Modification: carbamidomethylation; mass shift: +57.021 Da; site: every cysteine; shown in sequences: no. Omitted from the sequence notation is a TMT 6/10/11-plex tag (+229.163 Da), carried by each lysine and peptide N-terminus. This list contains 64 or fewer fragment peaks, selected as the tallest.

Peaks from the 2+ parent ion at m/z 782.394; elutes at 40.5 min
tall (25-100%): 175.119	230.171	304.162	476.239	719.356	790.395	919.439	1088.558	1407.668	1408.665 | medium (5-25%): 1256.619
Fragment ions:
175.119  y1 +R
304.162  y2 +E
1088.558  y10
476.239  b2 +MD
719.356  b5 +ATA
790.395  b6 +A
919.439  b7 +E
230.171  tag ion
Proposed peptide: MDATAAELVEER (0.99)
Calculated monoisotopic mass: 1562.7813 Da | Intensity explained: 83% | Cleavages seen: 6 of 11 | Protein: Malate dehydrogenase (mdh1aa, A0A8M1P861) | Taxon: Danio rerio | Precursor neutral mass: 1562.773 Da | Residues whose order the peaks leave open: M1-D2, A3-A5, L8-E10

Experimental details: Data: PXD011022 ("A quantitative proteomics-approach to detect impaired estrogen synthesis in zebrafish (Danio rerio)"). Sample: Danio rerio. Proteins were proteolysed with trypsin. Analysis was carried out on Q Exactive.